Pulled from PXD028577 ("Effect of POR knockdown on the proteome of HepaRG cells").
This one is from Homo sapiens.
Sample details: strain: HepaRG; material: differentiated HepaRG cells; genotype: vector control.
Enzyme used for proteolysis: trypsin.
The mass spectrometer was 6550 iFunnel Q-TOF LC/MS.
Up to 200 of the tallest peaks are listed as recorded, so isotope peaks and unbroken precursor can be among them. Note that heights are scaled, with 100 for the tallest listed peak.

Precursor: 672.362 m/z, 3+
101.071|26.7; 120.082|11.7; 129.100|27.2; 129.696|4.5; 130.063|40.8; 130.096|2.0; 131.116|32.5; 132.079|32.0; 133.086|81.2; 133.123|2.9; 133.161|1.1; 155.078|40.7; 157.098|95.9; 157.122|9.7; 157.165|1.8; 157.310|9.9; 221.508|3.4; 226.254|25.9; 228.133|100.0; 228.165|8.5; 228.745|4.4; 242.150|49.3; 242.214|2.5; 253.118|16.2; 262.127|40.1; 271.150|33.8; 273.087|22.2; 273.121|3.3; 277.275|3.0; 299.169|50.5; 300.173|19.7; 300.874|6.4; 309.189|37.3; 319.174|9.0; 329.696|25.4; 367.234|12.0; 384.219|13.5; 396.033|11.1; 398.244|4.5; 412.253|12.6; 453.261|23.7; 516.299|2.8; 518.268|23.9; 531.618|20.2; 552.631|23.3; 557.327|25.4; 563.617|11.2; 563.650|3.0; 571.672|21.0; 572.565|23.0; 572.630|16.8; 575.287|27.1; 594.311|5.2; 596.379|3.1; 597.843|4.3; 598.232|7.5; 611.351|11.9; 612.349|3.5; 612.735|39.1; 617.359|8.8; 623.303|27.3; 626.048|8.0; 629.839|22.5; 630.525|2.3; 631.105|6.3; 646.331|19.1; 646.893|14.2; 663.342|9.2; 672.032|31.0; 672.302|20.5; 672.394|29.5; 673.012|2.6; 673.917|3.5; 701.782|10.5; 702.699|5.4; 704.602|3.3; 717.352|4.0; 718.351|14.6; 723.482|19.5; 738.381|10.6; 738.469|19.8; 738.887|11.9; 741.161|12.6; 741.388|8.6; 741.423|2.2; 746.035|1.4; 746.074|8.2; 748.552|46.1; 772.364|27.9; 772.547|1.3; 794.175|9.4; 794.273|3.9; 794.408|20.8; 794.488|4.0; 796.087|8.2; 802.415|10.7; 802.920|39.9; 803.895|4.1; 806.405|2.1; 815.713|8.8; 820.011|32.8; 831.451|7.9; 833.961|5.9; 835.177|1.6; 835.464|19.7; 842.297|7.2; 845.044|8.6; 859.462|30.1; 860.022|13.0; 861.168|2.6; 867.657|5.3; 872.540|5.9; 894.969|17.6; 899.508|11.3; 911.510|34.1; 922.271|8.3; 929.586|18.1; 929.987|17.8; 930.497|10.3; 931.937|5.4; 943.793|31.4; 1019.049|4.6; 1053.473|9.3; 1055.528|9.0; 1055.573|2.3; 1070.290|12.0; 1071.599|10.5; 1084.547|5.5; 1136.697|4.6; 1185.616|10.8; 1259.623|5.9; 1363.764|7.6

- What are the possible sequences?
  [Carbamyl]-IAALQAFADQLIAAGHYAK (90%)

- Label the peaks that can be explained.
  101.07 [Imm-Q], 120.08 [Imm-F], 129.10 [a1], 157.10 [b1], 228.13 [b2], 299.17 [b3], 300.17 [b3 13C], 412.25 [b4], 518.27 [y4], 575.29 [y5], 594.31 [b6-NH3], 611.35 [b6], 612.35 [b6 13C], 646.33 [y6], 717.35 [y7], 738.38 [y14++], 738.89 [y14++ 13C], 741.39 [b7-NH3], 802.42 [y15++], 929.99 [y18++], 1055.53 [b10-NH3], 1071.60 [y10], 1185.62 [b11]

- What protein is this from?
  Spectrin alpha chain, non-erythrocytic 1 (SPTAN1, Q13813), residues 1501 to 1519.

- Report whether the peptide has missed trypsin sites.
  Count: 0.

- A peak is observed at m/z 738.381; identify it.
  m/z 738.381 corresponds to y14++, i.e. the last 14 residues (AFADQLIAAGHYAK), charge 2+.

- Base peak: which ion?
  m/z 228.133 represents b2, namely the first 2 residues (IA), charge 1+.